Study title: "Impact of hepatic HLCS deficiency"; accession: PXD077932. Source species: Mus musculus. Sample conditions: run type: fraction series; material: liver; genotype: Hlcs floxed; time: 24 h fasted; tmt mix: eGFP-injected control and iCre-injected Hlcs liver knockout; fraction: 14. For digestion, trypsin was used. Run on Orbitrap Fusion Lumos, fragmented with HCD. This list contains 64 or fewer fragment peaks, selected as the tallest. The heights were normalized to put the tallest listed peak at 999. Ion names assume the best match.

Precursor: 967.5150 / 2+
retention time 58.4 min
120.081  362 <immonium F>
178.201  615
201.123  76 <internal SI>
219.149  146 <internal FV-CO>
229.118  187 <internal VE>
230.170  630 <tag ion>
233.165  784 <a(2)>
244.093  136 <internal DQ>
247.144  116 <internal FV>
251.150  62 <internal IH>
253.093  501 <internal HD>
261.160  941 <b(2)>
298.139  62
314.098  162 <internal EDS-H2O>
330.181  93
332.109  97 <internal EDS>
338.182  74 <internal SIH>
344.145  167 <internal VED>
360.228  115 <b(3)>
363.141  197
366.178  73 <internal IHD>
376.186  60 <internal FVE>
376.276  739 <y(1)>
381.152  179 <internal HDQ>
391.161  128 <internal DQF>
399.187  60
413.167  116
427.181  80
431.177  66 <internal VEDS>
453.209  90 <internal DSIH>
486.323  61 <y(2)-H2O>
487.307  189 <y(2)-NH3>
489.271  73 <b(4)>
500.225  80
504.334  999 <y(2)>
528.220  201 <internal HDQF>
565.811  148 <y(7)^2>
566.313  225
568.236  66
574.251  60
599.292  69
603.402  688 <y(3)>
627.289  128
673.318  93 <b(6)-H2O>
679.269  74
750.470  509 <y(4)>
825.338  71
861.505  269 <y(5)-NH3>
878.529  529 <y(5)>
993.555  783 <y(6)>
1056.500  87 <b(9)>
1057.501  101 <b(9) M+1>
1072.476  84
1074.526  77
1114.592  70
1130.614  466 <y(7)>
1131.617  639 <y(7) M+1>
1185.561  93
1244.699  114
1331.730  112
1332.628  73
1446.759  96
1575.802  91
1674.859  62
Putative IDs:
1. LFVEDSIHDQFVQK(+229.16) [near certain, 99%]
Modified residues: a TMT 6/10/11-plex tag on K14
Elemental formula: C86[13C]4H137N20[15N]O26
Precursor error: +0.3 ppm
Intensity explained: 80%
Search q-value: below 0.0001
Organism: Mus musculus
Measured neutral mass: 1933.015 Da